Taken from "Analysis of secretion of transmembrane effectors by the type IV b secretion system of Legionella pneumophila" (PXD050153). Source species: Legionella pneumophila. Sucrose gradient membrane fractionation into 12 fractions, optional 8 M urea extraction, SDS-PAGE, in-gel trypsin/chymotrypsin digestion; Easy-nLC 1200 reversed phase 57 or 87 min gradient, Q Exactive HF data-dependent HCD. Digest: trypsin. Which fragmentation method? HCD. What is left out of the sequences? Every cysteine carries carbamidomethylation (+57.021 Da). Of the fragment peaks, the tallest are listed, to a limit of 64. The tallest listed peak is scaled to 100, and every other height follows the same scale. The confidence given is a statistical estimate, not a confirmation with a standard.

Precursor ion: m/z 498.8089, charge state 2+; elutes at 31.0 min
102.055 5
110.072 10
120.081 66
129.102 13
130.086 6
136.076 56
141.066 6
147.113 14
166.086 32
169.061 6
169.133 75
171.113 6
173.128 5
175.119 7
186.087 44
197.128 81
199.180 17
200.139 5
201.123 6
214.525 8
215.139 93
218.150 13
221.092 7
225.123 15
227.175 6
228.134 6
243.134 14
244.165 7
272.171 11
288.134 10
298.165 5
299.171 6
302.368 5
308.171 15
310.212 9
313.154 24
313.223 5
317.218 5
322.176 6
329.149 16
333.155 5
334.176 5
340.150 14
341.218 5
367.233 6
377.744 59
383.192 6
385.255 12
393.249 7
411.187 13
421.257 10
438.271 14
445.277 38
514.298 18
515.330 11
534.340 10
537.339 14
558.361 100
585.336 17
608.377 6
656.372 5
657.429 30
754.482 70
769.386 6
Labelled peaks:
147.113: y1 +K
218.150: y2 +A
317.218: y3 +V
445.277: y5 +GA
558.361: y6 +I
657.429: y7 +V
754.482: y8 +P
377.744: y8^2+
243.134: b2 +EL
129.102: y1-H2O
130.086: y1-NH3
200.139: y2-H2O
201.123: y2-NH3
225.123: b2-H2O
322.176: b3-H2O
102.055: a1
215.139: a2
228.134: internal GAV
299.171: internal GAVA
310.212: internal LPV
341.218: internal VIGA
367.233: internal PVIG
438.271: internal PVIGA
537.339: internal PVIGAV
Putative IDs:
1) ELPVIGAVAK, near certain, 99%
Mods: none
Chemical formula: C46H81N11O13
Precursor mass error: +1.7 ppm
Matched intensity: 45%
Backbone bonds with an ion: 7 of 9
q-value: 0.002
Neutral mass: 995.603 Da
Residues whose order the peaks leave open: E1-L2, G6-A7